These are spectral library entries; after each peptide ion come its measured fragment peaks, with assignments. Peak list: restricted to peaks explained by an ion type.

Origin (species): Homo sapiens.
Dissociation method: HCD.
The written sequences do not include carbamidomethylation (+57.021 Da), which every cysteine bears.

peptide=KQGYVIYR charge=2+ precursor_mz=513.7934
101.072;11 = Q immonium
101.108;10 = a1
112.088;2 = R-NH3 immonium
136.076;17 = Y immonium
158.092;3 = y1-NH3
175.120;24 = y1
186.088;7 = internal QG
239.151;14 = b2-H2O
240.135;19 = b2-NH3
257.162;8 = b2
320.162;4 = internal GYV
321.156;7 = y2-NH3
338.183;9 = y2
451.268;11 = y3
505.278;28 = precursor-NH3++
550.336;10 = y4
713.403;12 = y5
770.422;100 = y6
881.461;12 = y7-NH3
898.482;87 = y7
Chance of being right: 99%